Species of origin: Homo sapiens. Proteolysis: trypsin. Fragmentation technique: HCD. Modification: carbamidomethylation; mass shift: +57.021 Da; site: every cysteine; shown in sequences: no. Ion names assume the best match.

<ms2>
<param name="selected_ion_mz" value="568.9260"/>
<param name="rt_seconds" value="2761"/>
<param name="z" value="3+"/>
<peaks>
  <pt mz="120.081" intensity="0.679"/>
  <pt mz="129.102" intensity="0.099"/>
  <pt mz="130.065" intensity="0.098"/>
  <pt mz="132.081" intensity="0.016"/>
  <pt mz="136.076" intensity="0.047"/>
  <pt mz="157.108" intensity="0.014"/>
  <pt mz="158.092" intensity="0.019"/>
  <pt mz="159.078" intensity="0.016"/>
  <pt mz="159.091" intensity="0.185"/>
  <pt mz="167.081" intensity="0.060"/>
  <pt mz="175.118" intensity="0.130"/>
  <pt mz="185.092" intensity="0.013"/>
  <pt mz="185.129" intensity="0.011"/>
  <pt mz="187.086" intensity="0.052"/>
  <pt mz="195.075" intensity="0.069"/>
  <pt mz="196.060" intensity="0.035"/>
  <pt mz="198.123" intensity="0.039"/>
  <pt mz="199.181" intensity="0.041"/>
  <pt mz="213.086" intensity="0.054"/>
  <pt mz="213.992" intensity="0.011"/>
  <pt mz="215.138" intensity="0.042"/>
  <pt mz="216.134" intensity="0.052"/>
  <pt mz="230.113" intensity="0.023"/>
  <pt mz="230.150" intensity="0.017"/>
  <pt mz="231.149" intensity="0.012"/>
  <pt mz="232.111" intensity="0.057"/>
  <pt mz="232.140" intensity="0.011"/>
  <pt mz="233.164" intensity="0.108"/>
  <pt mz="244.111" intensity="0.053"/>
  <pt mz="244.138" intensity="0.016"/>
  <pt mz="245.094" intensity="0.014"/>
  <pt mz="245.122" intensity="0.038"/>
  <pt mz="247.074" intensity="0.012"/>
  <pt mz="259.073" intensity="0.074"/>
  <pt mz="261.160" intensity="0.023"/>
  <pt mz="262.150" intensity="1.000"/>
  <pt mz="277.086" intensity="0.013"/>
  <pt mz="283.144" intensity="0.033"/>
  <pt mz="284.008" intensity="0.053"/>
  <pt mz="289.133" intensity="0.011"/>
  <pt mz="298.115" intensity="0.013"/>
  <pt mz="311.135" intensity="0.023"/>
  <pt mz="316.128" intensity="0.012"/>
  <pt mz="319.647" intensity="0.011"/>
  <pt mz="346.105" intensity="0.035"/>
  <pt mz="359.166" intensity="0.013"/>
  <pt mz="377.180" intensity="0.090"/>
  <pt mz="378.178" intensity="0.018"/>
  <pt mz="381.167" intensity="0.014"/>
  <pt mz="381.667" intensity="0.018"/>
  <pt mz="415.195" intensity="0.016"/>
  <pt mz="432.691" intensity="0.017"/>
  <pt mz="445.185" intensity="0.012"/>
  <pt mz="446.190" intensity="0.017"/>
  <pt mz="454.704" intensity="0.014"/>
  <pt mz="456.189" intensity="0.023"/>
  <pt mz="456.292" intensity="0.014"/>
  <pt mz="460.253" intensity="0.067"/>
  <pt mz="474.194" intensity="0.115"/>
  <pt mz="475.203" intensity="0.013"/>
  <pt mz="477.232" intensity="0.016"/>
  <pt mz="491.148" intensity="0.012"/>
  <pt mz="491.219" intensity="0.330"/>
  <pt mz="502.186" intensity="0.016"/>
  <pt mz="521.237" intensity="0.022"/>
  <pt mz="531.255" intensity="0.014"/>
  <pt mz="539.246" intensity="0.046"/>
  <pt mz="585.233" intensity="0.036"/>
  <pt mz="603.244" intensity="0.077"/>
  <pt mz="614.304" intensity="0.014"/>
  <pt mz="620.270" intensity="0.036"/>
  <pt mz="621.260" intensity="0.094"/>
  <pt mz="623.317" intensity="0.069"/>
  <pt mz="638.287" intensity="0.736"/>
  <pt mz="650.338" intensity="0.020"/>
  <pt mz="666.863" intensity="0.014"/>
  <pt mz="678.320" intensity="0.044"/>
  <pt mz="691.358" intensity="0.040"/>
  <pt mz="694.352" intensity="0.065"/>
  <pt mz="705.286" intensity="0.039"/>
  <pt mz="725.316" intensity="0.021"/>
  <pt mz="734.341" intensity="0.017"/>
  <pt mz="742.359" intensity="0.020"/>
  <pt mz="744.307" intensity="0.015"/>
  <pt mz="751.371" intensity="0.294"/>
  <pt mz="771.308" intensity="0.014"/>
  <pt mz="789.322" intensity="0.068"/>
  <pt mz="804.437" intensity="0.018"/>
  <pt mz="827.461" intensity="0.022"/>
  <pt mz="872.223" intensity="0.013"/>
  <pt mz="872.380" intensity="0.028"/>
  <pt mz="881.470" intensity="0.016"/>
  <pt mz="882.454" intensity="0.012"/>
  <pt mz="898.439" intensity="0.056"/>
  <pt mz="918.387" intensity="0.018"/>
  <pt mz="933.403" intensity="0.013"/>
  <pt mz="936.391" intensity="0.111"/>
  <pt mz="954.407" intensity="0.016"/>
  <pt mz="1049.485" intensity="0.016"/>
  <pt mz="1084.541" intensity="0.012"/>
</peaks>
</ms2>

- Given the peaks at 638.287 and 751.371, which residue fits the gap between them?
  Subtraction gives 113.084, which matches the residue mass of leucine or isoleucine (L/I) (113.084).

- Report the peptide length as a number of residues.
  Number of residues: 13.

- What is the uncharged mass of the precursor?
  M = (m/z − 1.00728) × 3 = 1703.756 Da.

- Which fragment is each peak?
  175.118 → y1
262.150 → y2
377.180 → y3
491.219 → y4
638.287 → y5
319.647 → y5 2+
751.371 → y6
898.439 → y7
277.086 → b2
621.260 → b5
954.407 → b7
157.108 → y1-H2O
158.092 → y1-NH3
244.138 → y2-H2O
245.122 → y2-NH3
359.166 → y3-H2O
734.341 → y6-NH3
213.086 → b2-CH4SO
259.073 → b2-H2O
346.105 → b3-H2O
603.244 → b5-H2O
789.322 → b6-H2O
936.391 → b7-H2O
198.123 → internal SK-H2O
216.134 → internal SK
233.164 → internal FL-CO
261.160 → internal FL
298.115 → internal EW-H2O
316.128 → internal EW
531.255 → internal SKEW
120.081 → F immonium
159.091 → W immonium

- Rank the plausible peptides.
  - EM(+15.99)SKEWFLFNDSR (99%)